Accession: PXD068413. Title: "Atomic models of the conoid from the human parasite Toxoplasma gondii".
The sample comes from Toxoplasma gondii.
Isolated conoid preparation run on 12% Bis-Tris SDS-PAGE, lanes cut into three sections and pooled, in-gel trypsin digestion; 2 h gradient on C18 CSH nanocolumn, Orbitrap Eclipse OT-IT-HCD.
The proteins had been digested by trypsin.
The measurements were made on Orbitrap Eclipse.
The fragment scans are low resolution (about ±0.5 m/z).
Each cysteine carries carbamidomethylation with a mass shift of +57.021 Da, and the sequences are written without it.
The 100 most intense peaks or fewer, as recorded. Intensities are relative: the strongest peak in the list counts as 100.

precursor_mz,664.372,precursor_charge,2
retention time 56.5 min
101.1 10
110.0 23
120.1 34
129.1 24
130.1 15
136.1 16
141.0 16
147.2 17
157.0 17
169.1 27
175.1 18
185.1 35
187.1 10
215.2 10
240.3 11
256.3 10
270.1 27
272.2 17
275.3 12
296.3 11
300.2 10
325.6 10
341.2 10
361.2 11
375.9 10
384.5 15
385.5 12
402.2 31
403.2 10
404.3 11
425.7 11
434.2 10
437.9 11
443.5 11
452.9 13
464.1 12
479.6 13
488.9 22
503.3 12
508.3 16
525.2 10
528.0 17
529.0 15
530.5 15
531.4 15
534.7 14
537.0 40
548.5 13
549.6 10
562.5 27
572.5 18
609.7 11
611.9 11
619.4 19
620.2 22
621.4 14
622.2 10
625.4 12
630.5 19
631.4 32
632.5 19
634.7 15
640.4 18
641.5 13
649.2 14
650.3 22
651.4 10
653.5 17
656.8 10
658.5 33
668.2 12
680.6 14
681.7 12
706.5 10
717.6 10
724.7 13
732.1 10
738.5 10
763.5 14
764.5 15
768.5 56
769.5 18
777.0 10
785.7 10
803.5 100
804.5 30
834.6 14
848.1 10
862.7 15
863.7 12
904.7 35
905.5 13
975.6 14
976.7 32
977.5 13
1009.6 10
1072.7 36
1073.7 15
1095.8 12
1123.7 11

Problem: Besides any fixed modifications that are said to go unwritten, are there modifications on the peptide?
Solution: No, none.

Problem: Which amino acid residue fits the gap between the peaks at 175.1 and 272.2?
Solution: The distance between the peaks is 97.1, which fits the residue mass of proline (P), 97.1.

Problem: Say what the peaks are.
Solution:
- y1, 175.1
- y2, 272.2
- y5, 619.4
- y6, 706.5
- y7, 803.5
- y7²⁺, 402.2
- y8, 904.7
- y9, 975.6
- y10, 1072.7
- y10²⁺, 537.0
- y11²⁺, 572.5
- b2, 185.1
- b3, 256.3
- b6, 525.2
- immonium F, 120.1
- y7 iso1, 804.5
- y8 iso1, 905.5
- y10 iso1, 1073.7

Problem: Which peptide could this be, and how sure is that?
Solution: LAAPATPSTFVPR
Est. probability: 0.99
Other candidates: none in contention

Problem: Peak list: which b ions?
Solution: b2, b3 and b6.

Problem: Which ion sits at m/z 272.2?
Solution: m/z 272.2 is y2: the last 2 residues (PR), charge 1+.